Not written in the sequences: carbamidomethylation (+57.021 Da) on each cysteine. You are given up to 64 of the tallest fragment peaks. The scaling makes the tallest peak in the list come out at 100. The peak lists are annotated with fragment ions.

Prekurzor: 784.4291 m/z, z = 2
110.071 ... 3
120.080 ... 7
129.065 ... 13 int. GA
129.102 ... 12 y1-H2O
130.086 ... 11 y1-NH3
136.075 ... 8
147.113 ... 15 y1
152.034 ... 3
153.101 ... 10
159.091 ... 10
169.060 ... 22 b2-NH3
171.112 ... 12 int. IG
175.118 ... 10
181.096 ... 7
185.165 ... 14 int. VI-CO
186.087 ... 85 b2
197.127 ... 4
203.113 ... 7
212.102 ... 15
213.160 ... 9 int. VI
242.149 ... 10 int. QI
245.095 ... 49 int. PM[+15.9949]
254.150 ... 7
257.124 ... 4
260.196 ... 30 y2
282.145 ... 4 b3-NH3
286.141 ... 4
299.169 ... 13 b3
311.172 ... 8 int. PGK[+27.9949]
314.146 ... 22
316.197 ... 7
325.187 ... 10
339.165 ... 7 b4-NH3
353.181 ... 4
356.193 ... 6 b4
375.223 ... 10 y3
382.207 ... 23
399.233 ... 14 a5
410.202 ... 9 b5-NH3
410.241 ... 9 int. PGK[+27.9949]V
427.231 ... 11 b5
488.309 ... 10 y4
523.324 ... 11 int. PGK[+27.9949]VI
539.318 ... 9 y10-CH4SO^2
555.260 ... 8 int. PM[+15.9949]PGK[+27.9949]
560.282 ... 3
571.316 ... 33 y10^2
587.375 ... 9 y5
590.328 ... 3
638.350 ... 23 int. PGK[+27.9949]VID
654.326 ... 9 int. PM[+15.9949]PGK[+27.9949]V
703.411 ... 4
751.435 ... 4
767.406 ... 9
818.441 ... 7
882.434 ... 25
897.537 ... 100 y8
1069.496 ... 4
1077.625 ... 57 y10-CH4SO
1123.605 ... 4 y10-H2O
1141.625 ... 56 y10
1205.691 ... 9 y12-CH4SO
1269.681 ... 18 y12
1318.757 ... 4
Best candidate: GQIGAPM[+15.9949]PGK[+27.9949]VIDIK
Assignment confidence: very likely
Mods: oxidation on M7 and formylation on K10
Chemical formula: C69H118N18O21S
Calculated monoisotopic mass: 1566.8440 Da
Cleavages seen: 10 of 14
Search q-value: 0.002
Neutral mass: 1566.844 Da
Stretches of unproven order: G1-Q2, P6-M7, P8-K10

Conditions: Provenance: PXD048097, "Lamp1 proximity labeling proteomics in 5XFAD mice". The sample was sourced from Mus musculus. The peptides result from digestion with trypsin. Spectra from Q Exactive, fragmentation method HCD.